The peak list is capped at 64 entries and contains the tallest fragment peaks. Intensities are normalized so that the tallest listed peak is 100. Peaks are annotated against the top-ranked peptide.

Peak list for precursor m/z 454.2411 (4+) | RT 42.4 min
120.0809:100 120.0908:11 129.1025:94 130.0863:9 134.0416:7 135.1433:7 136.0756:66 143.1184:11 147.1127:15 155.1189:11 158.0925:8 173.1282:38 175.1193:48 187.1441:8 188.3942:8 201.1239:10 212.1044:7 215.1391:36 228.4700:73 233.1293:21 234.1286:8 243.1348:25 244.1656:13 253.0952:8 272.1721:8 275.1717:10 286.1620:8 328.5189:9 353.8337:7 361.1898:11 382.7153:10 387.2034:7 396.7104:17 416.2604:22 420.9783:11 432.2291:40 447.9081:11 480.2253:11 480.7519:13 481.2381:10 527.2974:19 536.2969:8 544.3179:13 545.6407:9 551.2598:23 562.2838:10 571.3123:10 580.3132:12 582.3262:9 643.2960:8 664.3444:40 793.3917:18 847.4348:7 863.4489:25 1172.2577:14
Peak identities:
120.0809,immonium F
136.0756,immonium Y
175.1193,y1
432.2291,b8++
863.4489,b8
416.2604,y3
527.2974,y4-NH3
396.7104,b7++
480.7519,b9++
544.3179,y4
361.1898,b6++
562.2838,b10++
158.0925,a2
536.2969,internal LREH
Suggested sequence: QGLREHAAPYFQQLR 99%
Modifications: none
Monoisotopic mass: 1812.9383 Da
Mass error: -1.7 ppm
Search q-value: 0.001
Protein match: E1A-binding protein p400 (EP400, Q96L91)
Protein's organism: Homo sapiens
Residues the ladder does not order: Q1-H6, Q13-L14

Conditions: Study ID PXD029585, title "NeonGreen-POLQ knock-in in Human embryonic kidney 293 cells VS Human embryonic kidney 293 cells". organism=Homo sapiens. Nuclear extracts (5 mg) immunoprecipitated with mNeonGreen-Trap magnetic agarose beads, on-bead trypsin/LysC digestion, C18 StageTip desalting; label-free nanoLC-MS/MS on Orbitrap Exploris 480. Peptides were produced with trypsin as the protease. The instrument in this experiment was Orbitrap Exploris 480; ions were fragmented by HCD.